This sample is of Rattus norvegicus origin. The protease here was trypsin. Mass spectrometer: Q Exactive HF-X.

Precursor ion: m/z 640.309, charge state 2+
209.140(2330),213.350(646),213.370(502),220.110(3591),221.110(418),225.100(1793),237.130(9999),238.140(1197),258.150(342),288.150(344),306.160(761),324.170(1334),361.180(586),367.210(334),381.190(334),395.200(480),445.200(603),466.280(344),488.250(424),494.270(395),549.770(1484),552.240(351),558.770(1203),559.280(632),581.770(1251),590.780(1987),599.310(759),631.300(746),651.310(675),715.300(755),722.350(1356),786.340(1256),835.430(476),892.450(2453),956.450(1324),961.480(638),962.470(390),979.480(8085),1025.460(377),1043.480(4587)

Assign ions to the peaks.
a2 209.140
b2 237.130
b3-H2O 306.160
b3 324.170
b4 381.190
int HSGL 395.200
b5 494.270
y4 552.240
y10-CH4SO 2+ 558.770
y10-H2O 2+ 581.770
y10 2+ 590.780
precursor-H2O 2+ 631.300
y5-CH4SO 651.310
y5 715.300
y6 786.340
y7-CH4SO 835.430
y8-CH4SO 892.450
y8 956.450
y9-CH4SO 979.480
y9-H2O 1025.460
y9 1043.480

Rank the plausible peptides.
VHSGLAYTM(+15.99)ER, probability 99%

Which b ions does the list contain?
b2, b3, b4 and b5.